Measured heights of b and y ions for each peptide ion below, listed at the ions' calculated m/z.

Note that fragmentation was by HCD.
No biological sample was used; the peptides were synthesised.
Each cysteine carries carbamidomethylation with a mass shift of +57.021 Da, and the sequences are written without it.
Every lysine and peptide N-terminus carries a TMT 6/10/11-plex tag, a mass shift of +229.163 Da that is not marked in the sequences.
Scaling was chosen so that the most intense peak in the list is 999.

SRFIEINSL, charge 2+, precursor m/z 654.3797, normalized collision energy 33
132.102:70[y1] 219.134:370[y2] 333.177:90[y3] 367.232:70[b4++]
431.753:789[b5++] 473.303:50[b2] 488.295:310[b6++] 545.316:999[b7++]
588.832:909[b8++] 620.372:40[b3] 733.456:50[b4] 862.498:350[b5]
975.582:170[b6] 1089.625:240[b7]

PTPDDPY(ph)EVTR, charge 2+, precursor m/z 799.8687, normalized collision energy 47
175.119:749[y1] 276.167:300[y2] 327.223:20[b1] 375.235:250[y3]
428.271:340[b2] 504.278:70[y4] 640.350:200[b4] 755.377:589[b5]
844.360:999[y6] 959.387:50[y7] 1171.467:20[y9]

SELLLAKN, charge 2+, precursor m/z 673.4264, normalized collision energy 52
317.202:240[b1] 446.245:999[b2] 490.319:60[y2] 559.329:609[b3]
561.356:50[y3] 672.413:260[b4] 785.497:60[b5]

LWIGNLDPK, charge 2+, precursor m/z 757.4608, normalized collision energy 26
343.254:100[b1] 376.276:10[y1] 473.328:999[y2] 529.334:80[b2]
588.355:30[y3] 642.418:90[b3] 699.439:20[b4] 701.440:10[y4]
813.482:20[b5] 815.482:10[y5] 872.504:80[y6] 926.566:30[b6]
985.588:50[y7] 1041.593:769[b7] 1171.667:60[y8]

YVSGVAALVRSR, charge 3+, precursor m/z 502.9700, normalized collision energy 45
175.119:460[y1] 259.164:40[y4++] 262.151:180[y2] 315.706:50[y5++]
351.224:60[y6++] 386.743:90[y7++] 393.234:500[b1] 418.252:40[y3]
436.277:30[y8++] 464.788:40[y9++] 492.302:270[b2] 508.304:130[y10++]
517.320:70[y4] 557.838:120[y11++] 579.334:290[b3] 623.379:20[b10++]
630.405:60[y5] 636.355:999[b4] 666.896:30[b11++] 701.442:70[y6]
735.424:360[b5] 772.479:150[y7] 806.461:150[b6] 877.498:80[b7]
928.569:40[y9] 1015.601:70[y10] 1114.669:20[y11]

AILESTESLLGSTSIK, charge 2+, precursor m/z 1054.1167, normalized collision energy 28
301.207:305[b1] 376.276:916[y1] 414.291:611[b2] 489.360:194[y2]
527.375:500[b3] 576.392:305[y3] 656.418:611[b4] 677.440:194[y4]
743.450:222[b5] 764.472:250[y5] 821.493:999[y6] 844.498:166[b6]
934.577:583[y7] 973.540:389[b7] 1047.661:194[y8] 1060.572:222[b8]
1134.693:389[y9] 1173.656:305[b9] 1263.736:139[y10] 1286.740:527[b10]
1343.762:139[b11] 1364.783:111[y11] 1451.815:250[y12] 1580.858:139[y13]
1693.942:83[y14] 1731.958:55[b15]

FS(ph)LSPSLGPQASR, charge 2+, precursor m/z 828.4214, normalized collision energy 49
175.119:959[y1] 262.151:250[y2] 333.188:160[y3] 377.239:999[b1]
461.247:100[y4] 558.299:210[y5] 615.321:270[y6] 728.405:110[y7]
815.437:60[y8] 912.490:240[y9] 999.522:50[y10]

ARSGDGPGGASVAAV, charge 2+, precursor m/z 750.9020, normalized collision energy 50
118.086:235[y1] 189.123:212[y2] 301.207:129[b1] 435.735:117[b7++]
457.308:117[b2] 464.246:364[b8++] 492.757:999[b9++] 528.275:470[b10++]
544.340:24[b3] 571.791:223[b11++] 601.362:117[b4] 621.325:24[b12++]
716.389:846[b5] 728.394:47[y9] 773.410:129[b6] 927.485:59[b8]
984.506:165[b9] 1055.543:59[b10] 1142.575:35[b11]

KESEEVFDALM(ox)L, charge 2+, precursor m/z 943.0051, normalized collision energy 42
132.102:10[y1] 279.137:165[y2] 392.221:10[y3] 580.832:360[b6++]
587.428:144[b1] 654.366:124[b7++] 711.879:999[b8++] 716.471:103[b2]
747.398:93[b9++] 803.503:31[b3] 877.458:10[b11++] 932.545:103[b4]
1061.588:185[b5] 1160.656:51[b6] 1307.725:21[b7] 1422.752:82[b8]
1493.789:10[b9]